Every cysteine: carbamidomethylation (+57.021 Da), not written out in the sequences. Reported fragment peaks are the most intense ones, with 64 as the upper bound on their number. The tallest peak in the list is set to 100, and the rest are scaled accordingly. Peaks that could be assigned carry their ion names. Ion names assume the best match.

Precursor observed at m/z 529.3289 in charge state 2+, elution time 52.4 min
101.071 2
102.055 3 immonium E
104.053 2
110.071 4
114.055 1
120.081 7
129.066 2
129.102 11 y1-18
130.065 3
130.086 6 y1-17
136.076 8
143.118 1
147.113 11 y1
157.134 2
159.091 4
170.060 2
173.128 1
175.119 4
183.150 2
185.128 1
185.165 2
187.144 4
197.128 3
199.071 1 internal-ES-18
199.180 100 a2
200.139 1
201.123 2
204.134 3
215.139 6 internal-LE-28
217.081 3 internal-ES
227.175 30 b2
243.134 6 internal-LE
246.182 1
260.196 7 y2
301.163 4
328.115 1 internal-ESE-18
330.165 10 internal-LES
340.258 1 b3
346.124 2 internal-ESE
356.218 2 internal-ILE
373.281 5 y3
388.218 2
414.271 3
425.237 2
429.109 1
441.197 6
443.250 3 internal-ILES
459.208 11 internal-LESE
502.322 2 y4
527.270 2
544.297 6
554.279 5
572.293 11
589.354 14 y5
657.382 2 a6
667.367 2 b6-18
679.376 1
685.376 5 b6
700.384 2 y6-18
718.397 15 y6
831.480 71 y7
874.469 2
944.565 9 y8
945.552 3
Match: IILESELIK
Confidence in the match: 99%
Calculated monoisotopic mass: 1056.6431 Da
Precursor mass error: +0.2 ppm
Explained intensity: 76%
Protein's organism: Mus musculus

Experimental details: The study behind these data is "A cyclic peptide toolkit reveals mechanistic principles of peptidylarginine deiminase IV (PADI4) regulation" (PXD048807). The sample material stems from Mus musculus. Sample conditions: strain: E14 mouse embryonic stem cells; material: cell lysate; genotype: stable expression of human PADI4; extract: cyclic peptide pull-down. Protease: trypsin. Run on Q Exactive, fragmented with HCD.